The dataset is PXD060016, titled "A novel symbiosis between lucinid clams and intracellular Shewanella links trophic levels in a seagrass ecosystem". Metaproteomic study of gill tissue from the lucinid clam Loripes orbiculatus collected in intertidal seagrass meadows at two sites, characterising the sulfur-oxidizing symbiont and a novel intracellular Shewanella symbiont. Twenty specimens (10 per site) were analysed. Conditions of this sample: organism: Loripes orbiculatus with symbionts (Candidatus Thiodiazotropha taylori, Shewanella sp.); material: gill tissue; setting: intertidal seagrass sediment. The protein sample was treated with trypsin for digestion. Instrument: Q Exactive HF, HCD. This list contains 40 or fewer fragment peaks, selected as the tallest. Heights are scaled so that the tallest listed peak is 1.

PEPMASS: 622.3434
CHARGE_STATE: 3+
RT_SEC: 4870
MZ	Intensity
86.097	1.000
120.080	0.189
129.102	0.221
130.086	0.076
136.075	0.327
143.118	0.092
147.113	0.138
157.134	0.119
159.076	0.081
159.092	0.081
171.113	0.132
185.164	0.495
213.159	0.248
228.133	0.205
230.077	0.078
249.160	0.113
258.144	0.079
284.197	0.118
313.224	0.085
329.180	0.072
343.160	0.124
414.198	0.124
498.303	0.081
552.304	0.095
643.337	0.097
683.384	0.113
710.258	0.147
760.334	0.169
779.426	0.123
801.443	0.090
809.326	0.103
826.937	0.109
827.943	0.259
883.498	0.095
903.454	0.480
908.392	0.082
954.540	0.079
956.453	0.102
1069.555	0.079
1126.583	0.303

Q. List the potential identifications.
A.
* IVAINDLGDASINAHLTK 0.99

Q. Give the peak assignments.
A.
L/I immonium: 86.097
y(1)-H2O: 129.102
y(1)-NH3: 130.086
internal VA-CO: 143.118
y(1): 147.113
internal AS: 159.076
internal VA: 171.113
a(2): 185.164
b(2): 213.159
internal IN: 228.133
internal ND: 230.077
b(3): 284.197
internal IND: 343.160
internal AIND: 414.198
y(4): 498.303
y(6): 683.384
b(8)-NH3: 779.426
y(16)++: 826.937
y(8): 883.498
y(9): 954.540
b(11): 1069.555
y(11): 1126.583

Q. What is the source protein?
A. Glyceraldehyde-3-phosphate dehydrogenase (gap_1, A0A380BRX2, Shewanella algae), residues 32 to 49 (other genes whose proteins hold it: 1).

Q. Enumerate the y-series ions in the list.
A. y1, y4, y6, y8, y9, y11 and y16.